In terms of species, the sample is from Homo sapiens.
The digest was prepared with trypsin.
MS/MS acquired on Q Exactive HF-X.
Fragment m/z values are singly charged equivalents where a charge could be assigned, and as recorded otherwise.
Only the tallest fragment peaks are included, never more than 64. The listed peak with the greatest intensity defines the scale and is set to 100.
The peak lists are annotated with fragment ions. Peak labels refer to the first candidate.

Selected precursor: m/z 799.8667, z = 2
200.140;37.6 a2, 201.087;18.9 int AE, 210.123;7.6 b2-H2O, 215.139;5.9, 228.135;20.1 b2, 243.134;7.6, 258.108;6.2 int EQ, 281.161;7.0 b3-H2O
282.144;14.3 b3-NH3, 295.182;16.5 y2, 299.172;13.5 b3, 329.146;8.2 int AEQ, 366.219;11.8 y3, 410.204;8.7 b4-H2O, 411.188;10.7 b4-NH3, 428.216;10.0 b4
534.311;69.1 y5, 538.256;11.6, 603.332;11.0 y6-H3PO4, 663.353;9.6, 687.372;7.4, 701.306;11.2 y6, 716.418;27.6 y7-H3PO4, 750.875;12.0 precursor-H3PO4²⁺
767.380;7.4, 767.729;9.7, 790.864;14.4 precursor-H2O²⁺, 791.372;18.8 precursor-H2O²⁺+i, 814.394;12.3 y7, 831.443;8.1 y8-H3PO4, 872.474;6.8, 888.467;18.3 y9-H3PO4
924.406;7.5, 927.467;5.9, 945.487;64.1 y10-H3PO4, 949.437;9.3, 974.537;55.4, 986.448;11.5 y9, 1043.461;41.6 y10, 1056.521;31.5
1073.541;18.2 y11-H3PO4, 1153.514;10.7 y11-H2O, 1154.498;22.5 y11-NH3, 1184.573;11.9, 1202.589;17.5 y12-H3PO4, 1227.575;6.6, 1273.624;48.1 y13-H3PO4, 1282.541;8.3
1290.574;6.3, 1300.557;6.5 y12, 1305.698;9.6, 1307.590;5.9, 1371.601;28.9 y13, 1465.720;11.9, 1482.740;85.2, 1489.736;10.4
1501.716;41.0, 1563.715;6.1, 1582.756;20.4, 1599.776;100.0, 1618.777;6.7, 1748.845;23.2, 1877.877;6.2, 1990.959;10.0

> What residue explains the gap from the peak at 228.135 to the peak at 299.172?
That is a gap of 71.037, so it matches alanine (A) (residue mass 71.037).

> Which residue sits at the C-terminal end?
It is arginine (R).

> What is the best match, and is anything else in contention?
QVAEQGGDLS(+79.97)PAANR(+6.02)
Est. probability: 99%